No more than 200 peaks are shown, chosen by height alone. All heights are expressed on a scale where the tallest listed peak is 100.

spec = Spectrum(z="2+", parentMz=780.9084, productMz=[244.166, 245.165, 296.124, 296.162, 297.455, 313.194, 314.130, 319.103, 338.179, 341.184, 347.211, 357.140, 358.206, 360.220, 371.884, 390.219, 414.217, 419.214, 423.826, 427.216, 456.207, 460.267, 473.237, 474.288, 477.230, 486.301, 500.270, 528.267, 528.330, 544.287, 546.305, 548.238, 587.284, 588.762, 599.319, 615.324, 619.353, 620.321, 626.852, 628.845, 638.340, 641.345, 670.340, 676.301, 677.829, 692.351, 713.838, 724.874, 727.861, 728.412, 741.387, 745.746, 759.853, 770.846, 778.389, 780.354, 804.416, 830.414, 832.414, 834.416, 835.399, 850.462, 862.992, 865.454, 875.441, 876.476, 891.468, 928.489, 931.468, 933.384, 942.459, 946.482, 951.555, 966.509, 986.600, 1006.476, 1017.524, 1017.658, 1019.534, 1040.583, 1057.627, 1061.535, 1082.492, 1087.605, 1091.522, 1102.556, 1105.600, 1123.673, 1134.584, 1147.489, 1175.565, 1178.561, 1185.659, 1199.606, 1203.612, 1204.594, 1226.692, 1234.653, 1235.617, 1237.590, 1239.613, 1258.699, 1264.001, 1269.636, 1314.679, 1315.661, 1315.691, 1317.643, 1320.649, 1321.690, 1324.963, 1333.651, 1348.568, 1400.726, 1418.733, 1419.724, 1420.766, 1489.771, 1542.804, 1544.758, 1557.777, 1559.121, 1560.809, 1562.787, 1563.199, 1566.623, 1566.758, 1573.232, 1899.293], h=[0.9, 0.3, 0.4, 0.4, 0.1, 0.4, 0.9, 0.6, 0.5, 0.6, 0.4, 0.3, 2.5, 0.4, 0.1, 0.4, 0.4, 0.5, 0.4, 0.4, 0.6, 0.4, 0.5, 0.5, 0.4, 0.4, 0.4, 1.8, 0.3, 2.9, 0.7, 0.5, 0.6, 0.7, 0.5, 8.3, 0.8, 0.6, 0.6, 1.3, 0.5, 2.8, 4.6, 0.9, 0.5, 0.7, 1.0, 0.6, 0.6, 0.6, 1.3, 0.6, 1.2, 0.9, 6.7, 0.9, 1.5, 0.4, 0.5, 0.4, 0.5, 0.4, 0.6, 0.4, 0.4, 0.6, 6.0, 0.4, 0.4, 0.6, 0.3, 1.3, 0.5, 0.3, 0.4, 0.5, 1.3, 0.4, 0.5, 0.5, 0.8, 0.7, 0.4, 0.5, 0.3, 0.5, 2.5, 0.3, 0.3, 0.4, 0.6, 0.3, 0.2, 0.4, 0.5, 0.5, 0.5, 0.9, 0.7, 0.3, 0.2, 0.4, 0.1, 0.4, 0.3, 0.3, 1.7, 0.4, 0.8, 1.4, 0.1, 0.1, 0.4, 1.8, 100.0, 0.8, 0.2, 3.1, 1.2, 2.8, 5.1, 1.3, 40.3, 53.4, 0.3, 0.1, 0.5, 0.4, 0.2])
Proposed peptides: {"AAPSEK[+86.0368]LYAWNPK": "fairly confident"}
Modified residues: hydroxyisobutyrylation on K6
Molecular formula: C73H109N17O21
Theoretical neutral mass: 1559.7984 Da
Mass error: +2.5 ppm
Protein: Cytoplasmic aconitate hydratase (Aco1, P28271)
Taxon: Mus musculus
Residues the ladder does not order: P12-K13
Fragment assignments: y2+ +PK = 244.166; y3+ +N = 358.206; y4+ +W = 544.287; y5+ +A = 615.324; y6+ +Y = 778.389; y7+ +L = 891.468; y8+ +K[+86.0368] = 1105.600; y9+ +E = 1234.653; y10+ +S = 1321.690; y11+ +P = 1418.733; y12+ +A = 1489.771; b5+ = 456.207; b6+ +K[+86.0368] = 670.340; b8+ +LY = 946.482; b9+ +A = 1017.524; b10+ +W = 1203.612; b11+ +N = 1317.643; y3-NH3+ = 341.184; y11-H2O+ = 1400.726; b8-H2O+ = 928.489; precursor+ = 1560.809; int PSEK[+86.0368] = 528.267; int PSEK[+86.0368]L = 641.345; int PSEK[+86.0368]LY = 804.416; y11+ 13C = 1419.724

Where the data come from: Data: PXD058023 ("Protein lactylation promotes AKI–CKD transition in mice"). Sampled organism(s): Mus musculus. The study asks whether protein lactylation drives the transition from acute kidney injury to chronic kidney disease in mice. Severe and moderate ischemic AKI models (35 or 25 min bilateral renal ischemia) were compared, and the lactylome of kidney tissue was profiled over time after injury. Sample details: material: kidney. Protease for the digest: trypsin. Spectra were acquired on timsTOF Pro. Processing: isotope clusters collapsed and converted to charge 1; other peaks left as measured.